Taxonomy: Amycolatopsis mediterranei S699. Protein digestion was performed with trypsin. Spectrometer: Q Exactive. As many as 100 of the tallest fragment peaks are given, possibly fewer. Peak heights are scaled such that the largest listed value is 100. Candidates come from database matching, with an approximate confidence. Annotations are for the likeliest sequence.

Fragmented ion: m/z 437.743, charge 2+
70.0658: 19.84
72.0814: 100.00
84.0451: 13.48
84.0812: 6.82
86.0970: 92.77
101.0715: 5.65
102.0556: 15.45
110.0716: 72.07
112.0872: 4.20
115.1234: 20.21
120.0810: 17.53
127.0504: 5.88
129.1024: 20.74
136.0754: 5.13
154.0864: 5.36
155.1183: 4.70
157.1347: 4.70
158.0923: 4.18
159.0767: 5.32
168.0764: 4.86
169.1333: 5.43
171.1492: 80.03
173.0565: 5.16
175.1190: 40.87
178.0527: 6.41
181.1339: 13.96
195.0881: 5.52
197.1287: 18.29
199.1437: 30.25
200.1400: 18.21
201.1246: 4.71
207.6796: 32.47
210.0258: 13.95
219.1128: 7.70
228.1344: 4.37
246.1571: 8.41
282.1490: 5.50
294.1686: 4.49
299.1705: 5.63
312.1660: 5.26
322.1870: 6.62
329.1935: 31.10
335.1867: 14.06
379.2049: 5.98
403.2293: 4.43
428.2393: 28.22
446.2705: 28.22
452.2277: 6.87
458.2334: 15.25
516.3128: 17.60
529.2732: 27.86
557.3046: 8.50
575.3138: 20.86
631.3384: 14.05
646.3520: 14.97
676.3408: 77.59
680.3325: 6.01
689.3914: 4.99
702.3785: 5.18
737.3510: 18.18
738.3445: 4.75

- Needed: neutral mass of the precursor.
  Take the m/z, subtract 1.00728, multiply what remains by 2, and you get 873.471 Da.

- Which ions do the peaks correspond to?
  y1 +R 175.12 | y3 +PG 329.19 | y4 +E 458.23 | y5 +A 529.27 | y6 +F 676.34 | b2 +VV 199.14 | y1-NH3 158.09 | y3-NH3 312.17 | y7-H2O 2+ 379.20 | b2-H2O 181.13 | a2 171.15 | int FA 219.11 | Imm-P 70.07 | Imm-V 72.08 | Imm-E-H2O 84.05 | Imm-E 102.06 | Imm-R-NH3 112.09 | Imm-F 120.08

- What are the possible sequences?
  * VVFAEPGR - high, 99%

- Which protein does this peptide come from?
  Non-ribosomal peptide synthetase (RAM_32020, A0A9R0P1Z2), residues 712 to 719.

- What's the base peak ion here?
  m/z 72.0814, ion Imm-V, the immonium ion of valine.

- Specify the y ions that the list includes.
  y1, y3, y4, y5 and y6.